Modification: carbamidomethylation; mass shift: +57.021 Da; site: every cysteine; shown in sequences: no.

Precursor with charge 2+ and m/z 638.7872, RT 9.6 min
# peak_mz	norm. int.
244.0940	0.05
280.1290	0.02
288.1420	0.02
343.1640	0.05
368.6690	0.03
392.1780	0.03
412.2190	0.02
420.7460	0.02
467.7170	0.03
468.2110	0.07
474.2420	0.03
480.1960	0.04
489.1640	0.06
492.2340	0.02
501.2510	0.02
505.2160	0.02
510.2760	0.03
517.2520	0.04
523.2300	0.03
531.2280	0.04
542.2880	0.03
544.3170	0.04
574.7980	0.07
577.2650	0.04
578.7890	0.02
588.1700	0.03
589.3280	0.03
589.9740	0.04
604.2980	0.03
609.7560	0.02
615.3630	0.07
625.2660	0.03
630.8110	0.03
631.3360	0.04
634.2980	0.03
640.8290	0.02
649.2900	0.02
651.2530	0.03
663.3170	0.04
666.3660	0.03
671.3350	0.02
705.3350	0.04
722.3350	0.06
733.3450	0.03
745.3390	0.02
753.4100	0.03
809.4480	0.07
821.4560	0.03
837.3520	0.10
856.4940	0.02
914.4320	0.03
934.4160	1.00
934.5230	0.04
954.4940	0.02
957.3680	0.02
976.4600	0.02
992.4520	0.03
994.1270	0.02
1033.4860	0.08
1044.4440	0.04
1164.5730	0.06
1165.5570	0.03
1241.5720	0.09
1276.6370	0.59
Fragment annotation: 492.2340 [y4]; 722.3350 [y6 +TE]; 837.3520 [y7 +D]; 934.4160 [y8 +P]; 467.7170 [y8++]; 1033.4860 [y9 +V]; 517.2520 [y9++]; 244.0940 [b2 +DQ]; 343.1640 [b3 +V]; 474.2420 [y4-H2O]
Proposed sequence: DQVPDTESETR (0.98)
Modifications: none | Chemical formula: C50H81N15O24 | Error: +1.5 ppm | Explained intensity: 38% | Backbone bonds with an ion: 5 of 10 | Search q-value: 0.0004 | Termini: one end was not made by the enzyme

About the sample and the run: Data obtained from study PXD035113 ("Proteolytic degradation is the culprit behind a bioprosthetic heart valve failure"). Sample from Homo sapiens. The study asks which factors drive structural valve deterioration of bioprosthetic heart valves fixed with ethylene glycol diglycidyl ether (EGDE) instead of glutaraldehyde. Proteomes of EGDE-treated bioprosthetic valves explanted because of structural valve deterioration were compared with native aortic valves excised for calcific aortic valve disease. Digestion of the proteins employed trypsin. Spectra from maXis.